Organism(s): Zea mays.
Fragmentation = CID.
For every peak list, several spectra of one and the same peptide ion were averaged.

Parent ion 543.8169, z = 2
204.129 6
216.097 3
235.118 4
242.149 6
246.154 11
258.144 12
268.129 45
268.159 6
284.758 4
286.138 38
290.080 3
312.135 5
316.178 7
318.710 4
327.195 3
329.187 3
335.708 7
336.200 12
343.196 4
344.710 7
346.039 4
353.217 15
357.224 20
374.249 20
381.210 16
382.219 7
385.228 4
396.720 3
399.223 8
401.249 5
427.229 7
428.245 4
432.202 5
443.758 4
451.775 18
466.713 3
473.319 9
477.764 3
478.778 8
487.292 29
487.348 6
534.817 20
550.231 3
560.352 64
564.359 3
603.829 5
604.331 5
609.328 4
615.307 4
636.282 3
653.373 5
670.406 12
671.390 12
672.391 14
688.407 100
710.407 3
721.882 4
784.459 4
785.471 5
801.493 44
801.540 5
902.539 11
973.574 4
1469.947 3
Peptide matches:
* (+42.01)-AATIQSVKAR, probability 99%
Modified residues: acetylation on the N-terminus
Formula: C46H83N15O15
Calculated monoisotopic mass: 1085.6193 Da
Bonds covered: 8 of 9
Source protein: Enolase 2 (ENO2, P42895)
Position in protein: 2-11
Organism: Zea mays
Residues whose order the peaks leave open: A9-R10
Marked peaks: [(216.097, "internal QS"), (242.149, "internal IQ"), (246.154, "y2"), (258.144, "a3"), (268.129, "b3-H2O"), (286.138, "b3"), (336.200, "y6-NH3^2"), (343.196, "internal TIQ"), (344.710, "y6^2"), (357.224, "y3-NH3"), (374.249, "y3"), (381.210, "b4-H2O"), (382.219, "b4-H2O+i"), (399.223, "b4"), (401.249, "y7^2"), (428.245, "internal IQSV"), (451.775, "y8^2"), (473.319, "y4"), (478.778, "y9-NH3^2"), (487.292, "y9^2"), (534.817, "precursor-H2O^2"), (560.352, "y5"), (670.406, "y6-H2O"), (671.390, "y6-NH3"), (688.407, "y6"), (784.459, "y7-NH3"), (801.493, "y7"), (902.539, "y8"), (973.574, "y9")]